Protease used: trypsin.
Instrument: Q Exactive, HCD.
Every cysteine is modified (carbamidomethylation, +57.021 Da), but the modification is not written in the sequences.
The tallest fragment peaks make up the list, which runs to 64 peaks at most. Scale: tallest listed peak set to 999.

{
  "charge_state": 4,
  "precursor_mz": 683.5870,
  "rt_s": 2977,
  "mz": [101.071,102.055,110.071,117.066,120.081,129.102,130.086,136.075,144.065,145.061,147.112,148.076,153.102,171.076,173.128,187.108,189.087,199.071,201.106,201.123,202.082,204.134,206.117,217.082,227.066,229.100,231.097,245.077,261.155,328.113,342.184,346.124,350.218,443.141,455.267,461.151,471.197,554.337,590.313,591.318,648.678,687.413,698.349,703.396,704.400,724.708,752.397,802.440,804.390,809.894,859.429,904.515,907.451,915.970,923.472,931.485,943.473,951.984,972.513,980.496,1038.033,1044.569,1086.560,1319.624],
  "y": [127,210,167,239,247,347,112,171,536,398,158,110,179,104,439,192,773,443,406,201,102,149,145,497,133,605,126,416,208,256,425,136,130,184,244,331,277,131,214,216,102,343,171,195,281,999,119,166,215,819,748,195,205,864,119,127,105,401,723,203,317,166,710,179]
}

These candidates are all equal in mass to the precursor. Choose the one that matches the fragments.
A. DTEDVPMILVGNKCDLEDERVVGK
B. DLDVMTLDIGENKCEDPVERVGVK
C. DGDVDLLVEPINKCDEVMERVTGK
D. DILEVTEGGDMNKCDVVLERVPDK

Choice A, DTEDVPMILVGNKCDLEDERVVGK. Ion types: b and y; matched: 18 for A, 2 for B, 2 for C and 1 for D.

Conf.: 0.99
Marked peaks: {"y(1)": 147.112, "y(2)": 204.134, "y(6)": 687.413, "y(7)": 802.440, "y(8)": 931.485, "y(9)": 1044.569, "y(11)": 1319.624, "y(14)^2+": 809.894, "y(15)^2+": 859.429, "y(16)^2+": 915.970, "y(17)^2+": 972.513, "y(17)^3+": 648.678, "y(18)^2+": 1038.033, "y(19)^2+": 1086.560, "y(19)^3+": 724.708, "b(2)": 217.082, "b(3)": 346.124, "b(4)": 461.151, "y(1)-H2O": 129.102, "y(1)-NH3": 130.086, "y(2)-NH3": 187.108, "y(16)-NH3^2+": 907.451, "b(2)-H2O": 199.071, "b(3)-H2O": 328.113, "b(4)-H2O": 443.141, "b(13)-NH3^2+": 698.349, "a(2)": 189.087, "int PM-CO": 201.106, "int ED-H2O": 227.066, "int PM": 229.100, "int TE": 231.097, "int ED": 245.077, "int PMI": 342.184, "int PMIL": 455.267, "int PMILV": 554.337, "immonium E": 102.055}